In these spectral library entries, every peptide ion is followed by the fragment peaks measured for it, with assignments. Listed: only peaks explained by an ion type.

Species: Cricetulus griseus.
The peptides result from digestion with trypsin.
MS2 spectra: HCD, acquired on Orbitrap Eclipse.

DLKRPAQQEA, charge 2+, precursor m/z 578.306
201.086;61 "y2-H2O"
201.123;92 "a2"
219.096;21 "y2"
464.253;33 "y8(2+)"
469.261;44 "b8(2+)"
513.316;36 "b4"
520.795;62 "y9(2+)"
525.271;30 "b9-NH3(2+)"
533.783;63 "b9(2+)"
569.794;100 "precursor-NH3(2+)"
799.411;45 "y7"
809.457;48 "b7"
927.514;42 "y8"
937.524;42 "b8"
Posterior probability: 0.99

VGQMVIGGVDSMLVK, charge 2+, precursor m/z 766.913
285.155;77 "b3"
317.127;19 "int. GQM"
388.200;15 "a4"
416.195;41 "b4"
487.269;13 "a5"
498.240;12 "b5-NH3"
515.261;32 "b5"
577.337;15 "y5"
680.358;12 "y13-NH3(2+)"
692.359;12 "y6"
848.454;27 "y8"
905.472;100 "y9"
1018.557;95 "y10"
1117.633;38 "y11"
1248.662;24 "y12"
Posterior probability: 0.99

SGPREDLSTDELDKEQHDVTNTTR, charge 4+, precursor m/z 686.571
217.080;15 "int. TD"
421.703;16 "b8(2+)"
453.209;25 "int. HDVT"
472.234;22 "b9(2+)"
491.255;15 "y4"
523.263;17 "int. KEQH"
529.739;23 "b10(2+)"
562.604;16 "y14(3+)"
592.305;77 "y5"
594.268;18 "b11(2+)"
642.275;65 "b6"
664.830;41 "y11(2+)"
682.070;19 "precursor-H2O(4+)"
682.318;41 "precursor-NH3(4+)"
682.570;38 "precursor-NH3(4+) isotope"
691.369;64 "y6"
722.341;82 "y12(2+)"
755.368;80 "b7"
778.882;64 "y13(2+)"
806.398;84 "y7"
824.386;29 "b8-H2O"
834.400;19 "y14-H2O(2+)"
842.400;53 "b8"
892.409;22 "b16-NH3(2+)"
900.919;79 "b16(2+)"
901.417;100 "b16(2+) isotope"
943.448;42 "b9"
951.436;33 "y16(2+)"
994.963;25 "y17(2+)"
1058.460;42 "b10"
1187.522;21 "b11"
Posterior probability: 0.99

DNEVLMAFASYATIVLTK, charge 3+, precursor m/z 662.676
212.067;19 "b2-H2O"
230.077;51 "b2"
342.093;23 "b3-NH3"
359.120;58 "b3"
361.246;25 "y3"
460.314;21 "y4"
573.393;27 "y5"
674.445;67 "y6"
745.485;100 "y7"
756.336;32 "b7-NH3"
773.353;40 "b7"
908.530;27 "y8"
995.573;46 "y9"
1066.627;38 "y10"
Posterior probability: 0.99

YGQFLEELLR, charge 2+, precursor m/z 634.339
136.075;100 "Y immonium"
175.120;21 "y1"
221.092;15 "b2"
349.151;36 "b3"
401.287;11 "y3"
515.293;25 "y8-H2O(2+)"
515.784;9 "y8-NH3(2+)"
518.263;9 "int. QFLE"
530.328;22 "y4"
625.338;7 "precursor-H2O(2+)"
659.372;61 "y5"
772.462;66 "y6"
919.520;96 "y7"
1087.592;7 "y9-NH3"
1104.612;33 "y9"
Posterior probability: 0.90